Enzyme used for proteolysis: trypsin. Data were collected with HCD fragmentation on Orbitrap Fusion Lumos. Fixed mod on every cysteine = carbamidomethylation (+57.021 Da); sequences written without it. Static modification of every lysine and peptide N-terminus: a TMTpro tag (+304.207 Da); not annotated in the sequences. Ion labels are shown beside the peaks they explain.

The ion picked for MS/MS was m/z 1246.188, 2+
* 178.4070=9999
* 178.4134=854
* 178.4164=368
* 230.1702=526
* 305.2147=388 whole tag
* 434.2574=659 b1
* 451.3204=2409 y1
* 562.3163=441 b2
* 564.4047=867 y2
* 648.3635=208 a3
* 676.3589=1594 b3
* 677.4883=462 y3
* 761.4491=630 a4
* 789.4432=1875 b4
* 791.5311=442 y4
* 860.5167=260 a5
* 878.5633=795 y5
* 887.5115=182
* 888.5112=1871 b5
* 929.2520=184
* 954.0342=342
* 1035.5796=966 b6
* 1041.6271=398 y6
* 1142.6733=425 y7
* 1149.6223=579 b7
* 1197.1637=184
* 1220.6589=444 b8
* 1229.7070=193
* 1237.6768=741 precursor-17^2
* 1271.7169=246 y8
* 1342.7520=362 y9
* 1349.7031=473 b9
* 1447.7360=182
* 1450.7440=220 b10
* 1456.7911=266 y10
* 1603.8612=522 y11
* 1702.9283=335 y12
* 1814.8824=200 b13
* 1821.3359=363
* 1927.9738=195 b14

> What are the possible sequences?
EQNIVFNAETYSNLIK 99%

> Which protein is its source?
Leucine-rich PPR motif-containing protein, mitochondrial (LRPPRC, P42704), residues 1060 to 1075.

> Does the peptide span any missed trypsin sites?
No.